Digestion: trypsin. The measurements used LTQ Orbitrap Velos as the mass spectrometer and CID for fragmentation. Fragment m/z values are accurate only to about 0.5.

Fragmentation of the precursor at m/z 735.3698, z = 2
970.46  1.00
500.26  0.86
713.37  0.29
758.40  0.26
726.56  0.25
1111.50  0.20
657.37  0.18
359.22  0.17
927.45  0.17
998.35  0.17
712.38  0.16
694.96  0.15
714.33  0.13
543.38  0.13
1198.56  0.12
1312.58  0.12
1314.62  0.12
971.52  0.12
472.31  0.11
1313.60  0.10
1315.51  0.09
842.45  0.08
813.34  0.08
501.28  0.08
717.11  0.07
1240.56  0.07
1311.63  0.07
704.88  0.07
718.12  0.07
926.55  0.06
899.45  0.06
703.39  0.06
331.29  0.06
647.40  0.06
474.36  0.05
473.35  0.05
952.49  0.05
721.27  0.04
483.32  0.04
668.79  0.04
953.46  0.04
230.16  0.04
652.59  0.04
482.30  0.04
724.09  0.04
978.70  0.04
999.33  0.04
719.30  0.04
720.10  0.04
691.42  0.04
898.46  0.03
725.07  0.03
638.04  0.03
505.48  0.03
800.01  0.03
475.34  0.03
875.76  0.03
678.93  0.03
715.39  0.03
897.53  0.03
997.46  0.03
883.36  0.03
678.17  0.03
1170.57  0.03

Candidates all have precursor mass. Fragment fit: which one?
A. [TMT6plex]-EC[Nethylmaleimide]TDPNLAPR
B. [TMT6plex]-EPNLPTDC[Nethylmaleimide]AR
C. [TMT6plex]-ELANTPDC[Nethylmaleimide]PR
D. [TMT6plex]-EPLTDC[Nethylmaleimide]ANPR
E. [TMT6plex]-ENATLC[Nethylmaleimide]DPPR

[TMT6plex]-ELANTPDC[Nethylmaleimide]PR, listed as C. Matched b and y ions: 4 for A, 3 for B, 13 for C, 4 for D and 8 for E.

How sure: 99%
Labelled peaks:
a1: 331.29
b1: 359.22
b2: 472.31
b2+i: 473.35
y3-H2O: 482.30
y3: 500.26
y3+i: 501.28
b3: 543.38
b4: 657.37
y5: 712.38
prec-H2O²⁺: 726.56
b5: 758.40
y6: 813.34
y7: 927.45
b7-H2O: 952.49
b7: 970.46
b7+i: 971.52
y8: 998.35
y8+i: 999.33
y9: 1111.50
a8: 1170.57
b8: 1198.56